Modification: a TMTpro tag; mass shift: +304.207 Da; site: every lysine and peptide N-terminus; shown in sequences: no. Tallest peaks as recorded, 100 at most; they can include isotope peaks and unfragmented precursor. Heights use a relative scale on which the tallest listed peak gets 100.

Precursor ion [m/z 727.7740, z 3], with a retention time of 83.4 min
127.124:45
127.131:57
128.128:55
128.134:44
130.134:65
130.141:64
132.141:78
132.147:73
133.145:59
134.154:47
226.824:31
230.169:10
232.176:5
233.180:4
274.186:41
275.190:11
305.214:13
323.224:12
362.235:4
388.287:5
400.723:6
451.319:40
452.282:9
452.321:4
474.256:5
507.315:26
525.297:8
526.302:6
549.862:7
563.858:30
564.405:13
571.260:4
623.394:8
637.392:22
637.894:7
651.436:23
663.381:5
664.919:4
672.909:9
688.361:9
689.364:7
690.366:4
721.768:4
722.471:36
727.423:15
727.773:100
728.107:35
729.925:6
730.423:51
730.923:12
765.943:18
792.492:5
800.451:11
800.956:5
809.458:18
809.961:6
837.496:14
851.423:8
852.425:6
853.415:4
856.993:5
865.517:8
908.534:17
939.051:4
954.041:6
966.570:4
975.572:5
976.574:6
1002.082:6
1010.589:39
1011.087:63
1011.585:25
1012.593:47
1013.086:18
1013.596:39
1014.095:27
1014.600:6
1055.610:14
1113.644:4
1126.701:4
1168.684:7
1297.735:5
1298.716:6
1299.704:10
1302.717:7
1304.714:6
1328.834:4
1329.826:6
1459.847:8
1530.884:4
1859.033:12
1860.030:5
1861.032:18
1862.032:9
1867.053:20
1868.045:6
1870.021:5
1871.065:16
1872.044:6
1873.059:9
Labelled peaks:
127.124 → reporter
127.131 → reporter
128.128 → reporter
128.134 → reporter
130.134 → reporter
130.141 → reporter
132.141 → reporter
132.147 → reporter
133.145 → reporter
134.154 → reporter
305.214 → tag ion
451.319 → y1
452.282 → b1
452.321 → y1 iso1
507.315 → b3 2+
563.858 → b4 2+
564.405 → y2
637.392 → b5 2+
637.894 → b5 2+ iso1
651.436 → y3
672.909 → b6 2+
721.768 → p-H2O 3+
722.471 → y4
727.773 → p 3+
728.107 → p 3+ iso1
730.423 → b7 2+
730.923 → b7 2+ iso1
765.943 → b8 2+
800.451 → b9-H2O 2+
800.956 → b9-H2O 2+ iso1
809.458 → b9 2+
809.961 → b9 2+ iso1
837.496 → y5
856.993 → b10-H2O 2+
865.517 → y10 2+
908.534 → y6
1055.610 → y7
1126.701 → b4
1168.684 → y8
1297.735 → y9
1459.847 → b7
1530.884 → b8
Matches:
1. FKELFADASIK, probability 99%
Modified residues: only the fixed ones | Calculated monoisotopic mass: 2180.3027 Da | Error: -1.1 ppm | Share of listed intensity explained: 63% | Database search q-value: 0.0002 | Protein: Superoxide dismutase (B9G79_07175, A0A1Z3N7C8) | Protein's organism: Bdellovibrio bacteriovorus

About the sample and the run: The sample was taken from Bdellovibrio bacteriovorus HD100. Recorded for this sample: strain: HD100 and K-12 MG1655; material: cell pellet; genotype: wild type; medium: Ca/HEPES buffer. Protein cleavage by trypsin. Which instrument? Orbitrap Fusion Lumos.